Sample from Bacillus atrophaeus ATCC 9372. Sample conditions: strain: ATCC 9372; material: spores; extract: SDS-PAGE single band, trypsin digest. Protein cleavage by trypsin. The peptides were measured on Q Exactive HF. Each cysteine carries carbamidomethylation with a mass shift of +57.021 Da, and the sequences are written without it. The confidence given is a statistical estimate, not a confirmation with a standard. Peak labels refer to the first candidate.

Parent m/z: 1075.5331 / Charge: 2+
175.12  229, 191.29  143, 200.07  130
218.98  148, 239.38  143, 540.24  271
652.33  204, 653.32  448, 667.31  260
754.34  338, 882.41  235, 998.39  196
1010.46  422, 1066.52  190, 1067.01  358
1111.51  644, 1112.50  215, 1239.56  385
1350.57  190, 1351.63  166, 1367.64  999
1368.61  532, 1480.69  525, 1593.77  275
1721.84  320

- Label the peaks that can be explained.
  175.12	y1
540.24	b5-NH3
652.33	b6-H2O
653.32	b6-NH3
667.31	y5
754.34	y6
882.41	y7
1010.46	y8
1066.52	precursor-H2O^2
1067.01	precursor-NH3^2
1111.51	y9
1239.56	y10
1350.57	y11-NH3
1367.64	y11
1480.69	y12
1593.77	y13
1721.84	y14

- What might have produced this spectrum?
  QTAQQLIQQTQQSSNQYR (confidence 99%)